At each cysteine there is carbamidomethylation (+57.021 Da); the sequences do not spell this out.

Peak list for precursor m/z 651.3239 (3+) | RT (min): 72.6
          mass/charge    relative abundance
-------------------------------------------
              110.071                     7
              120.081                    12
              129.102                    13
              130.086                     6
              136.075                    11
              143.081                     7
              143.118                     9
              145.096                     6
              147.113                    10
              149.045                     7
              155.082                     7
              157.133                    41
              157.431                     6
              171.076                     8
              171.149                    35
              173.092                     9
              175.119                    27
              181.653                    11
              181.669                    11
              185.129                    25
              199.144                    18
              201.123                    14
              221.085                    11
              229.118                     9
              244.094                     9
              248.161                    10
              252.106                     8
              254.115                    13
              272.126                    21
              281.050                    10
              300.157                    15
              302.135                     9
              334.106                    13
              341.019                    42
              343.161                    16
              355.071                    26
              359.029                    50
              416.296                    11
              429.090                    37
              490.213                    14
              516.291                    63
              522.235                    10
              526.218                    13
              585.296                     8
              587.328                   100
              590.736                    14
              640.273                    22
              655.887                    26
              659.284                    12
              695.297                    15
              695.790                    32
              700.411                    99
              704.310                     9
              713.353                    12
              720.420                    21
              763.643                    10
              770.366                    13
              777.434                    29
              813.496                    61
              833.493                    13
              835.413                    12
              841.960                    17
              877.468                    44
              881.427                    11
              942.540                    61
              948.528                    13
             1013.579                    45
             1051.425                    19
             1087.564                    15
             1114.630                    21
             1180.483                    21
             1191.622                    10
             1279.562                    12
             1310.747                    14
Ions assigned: {"157.133": "a2", "175.119": "y1", "185.129": "b2", "416.296": "y3", "713.353": "y11^2", "720.420": "y5", "770.366": "y12^2", "833.493": "y6", "948.528": "y7", "1191.622": "y9"}
Putative peptide: ALVENM[Oxidation]SDQDIW[Trp->Kynurenin]NLKR
Conf.: 40%
Next best: another sequence or form, probability 60%
Measured neutral mass: 1950.950 Da

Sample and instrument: organism=Mycobacterium tuberculosis H37Rv. The proteins underwent trypsin digestion. The instrument in this experiment was Orbitrap Eclipse.